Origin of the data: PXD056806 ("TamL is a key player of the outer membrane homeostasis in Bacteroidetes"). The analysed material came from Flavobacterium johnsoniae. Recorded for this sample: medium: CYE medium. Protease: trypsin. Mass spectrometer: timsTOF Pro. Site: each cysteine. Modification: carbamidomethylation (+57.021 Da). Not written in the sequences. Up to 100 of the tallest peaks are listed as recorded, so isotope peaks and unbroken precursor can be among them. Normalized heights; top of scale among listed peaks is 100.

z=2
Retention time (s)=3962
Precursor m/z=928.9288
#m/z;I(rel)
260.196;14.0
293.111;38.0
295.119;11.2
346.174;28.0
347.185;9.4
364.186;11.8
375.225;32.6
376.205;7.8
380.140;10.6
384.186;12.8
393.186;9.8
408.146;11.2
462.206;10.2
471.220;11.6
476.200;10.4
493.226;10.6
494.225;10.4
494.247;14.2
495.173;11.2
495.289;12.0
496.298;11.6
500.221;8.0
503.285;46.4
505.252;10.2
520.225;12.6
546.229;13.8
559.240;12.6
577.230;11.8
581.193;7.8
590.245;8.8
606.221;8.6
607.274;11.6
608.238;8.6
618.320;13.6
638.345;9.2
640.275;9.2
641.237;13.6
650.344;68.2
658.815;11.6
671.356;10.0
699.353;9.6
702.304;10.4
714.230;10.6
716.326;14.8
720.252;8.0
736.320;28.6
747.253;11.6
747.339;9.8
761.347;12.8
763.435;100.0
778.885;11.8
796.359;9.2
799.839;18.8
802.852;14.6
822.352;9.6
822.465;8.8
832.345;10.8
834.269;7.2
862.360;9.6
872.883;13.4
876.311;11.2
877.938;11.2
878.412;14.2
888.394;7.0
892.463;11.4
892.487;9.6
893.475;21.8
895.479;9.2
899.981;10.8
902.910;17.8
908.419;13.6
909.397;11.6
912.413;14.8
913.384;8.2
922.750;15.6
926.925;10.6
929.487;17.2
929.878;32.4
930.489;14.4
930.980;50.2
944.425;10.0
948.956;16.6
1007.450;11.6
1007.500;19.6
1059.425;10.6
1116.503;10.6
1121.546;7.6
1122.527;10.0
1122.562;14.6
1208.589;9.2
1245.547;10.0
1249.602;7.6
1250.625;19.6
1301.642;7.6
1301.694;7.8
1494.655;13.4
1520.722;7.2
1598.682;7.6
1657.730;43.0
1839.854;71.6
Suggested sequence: LSYEDQNDELFQDIK (confident, 99%)
Matched intensity: 27% | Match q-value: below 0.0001 | Precursor neutral mass: 1855.843 Da | Residues the ladder does not order: L1-Y3, I14-K15
Annotated peaks:
mz,ion
763.435,y6
650.344,y5
503.285,y4
375.225,y3
736.320,b6
346.174,b3-18
1007.500,y8
260.196,y2
364.186,b3
495.173,internal SYED
832.345,b7-18
493.226,b4
747.339,y12(2+)
892.487,y7
590.245,b5-18
1121.546,y9
1249.602,y10